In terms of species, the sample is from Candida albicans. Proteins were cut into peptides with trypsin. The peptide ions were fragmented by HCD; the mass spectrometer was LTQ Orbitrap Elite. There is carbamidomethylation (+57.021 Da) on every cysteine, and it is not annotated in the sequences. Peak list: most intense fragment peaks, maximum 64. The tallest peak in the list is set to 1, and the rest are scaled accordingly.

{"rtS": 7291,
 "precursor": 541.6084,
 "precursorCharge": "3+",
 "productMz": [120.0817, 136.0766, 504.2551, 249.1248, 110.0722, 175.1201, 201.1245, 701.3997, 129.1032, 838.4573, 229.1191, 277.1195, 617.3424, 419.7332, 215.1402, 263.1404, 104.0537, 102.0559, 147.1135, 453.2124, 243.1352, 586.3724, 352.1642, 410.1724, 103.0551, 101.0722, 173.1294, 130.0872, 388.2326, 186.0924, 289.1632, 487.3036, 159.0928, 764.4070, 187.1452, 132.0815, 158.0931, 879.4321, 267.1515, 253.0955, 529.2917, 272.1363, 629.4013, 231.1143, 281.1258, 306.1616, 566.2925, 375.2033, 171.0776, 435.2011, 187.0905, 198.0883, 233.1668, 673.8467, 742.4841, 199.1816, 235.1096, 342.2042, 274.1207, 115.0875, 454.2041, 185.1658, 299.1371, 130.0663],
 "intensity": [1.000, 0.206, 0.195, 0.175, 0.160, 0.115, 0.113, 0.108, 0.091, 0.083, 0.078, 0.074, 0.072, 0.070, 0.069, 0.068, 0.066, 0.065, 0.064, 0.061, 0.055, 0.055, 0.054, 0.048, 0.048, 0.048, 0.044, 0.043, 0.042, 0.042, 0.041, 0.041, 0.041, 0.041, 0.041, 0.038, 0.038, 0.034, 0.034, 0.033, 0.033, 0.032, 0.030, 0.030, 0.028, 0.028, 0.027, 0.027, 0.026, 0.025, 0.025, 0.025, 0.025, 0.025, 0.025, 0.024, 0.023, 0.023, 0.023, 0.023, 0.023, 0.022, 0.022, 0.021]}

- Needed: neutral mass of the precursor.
  In daltons, 1621.803, from (m/z − 1.00728) × 3.

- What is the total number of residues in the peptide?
  The peptide is 14 residues long.

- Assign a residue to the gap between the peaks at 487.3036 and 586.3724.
  The gap is 99.0688, which matches valine (V), residue mass 99.0684.

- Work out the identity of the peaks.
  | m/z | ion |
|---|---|
| 175.1201 | y(1) +R |
| 289.1632 | y(3) +GG |
| 388.2326 | y(4) +V |
| 487.3036 | y(5) +V |
| 586.3724 | y(6) +V |
| 701.3997 | y(7) +D |
| 838.4573 | y(8) +H |
| 419.7332 | y(8)^2+ |
| 673.8467 | y(12)^2+ |
| 277.1195 | b(2) +FE |
| 158.0931 | y(1)-NH3 |
| 272.1363 | y(3)-NH3 |
| 249.1248 | a(2) |
| 253.0955 | int(HD) |
| 352.1642 | int(DVH) |
| 410.1724 | int(FFD) |
| 102.0559 | immonium E |
| 110.0722 | immonium H |
| 120.0817 | immonium F |

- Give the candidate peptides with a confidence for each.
  FEFFDVHDVVVGGR (confidence 0.99)

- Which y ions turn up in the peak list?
  y1, y3, y4, y5, y6, y7, y8 and y12.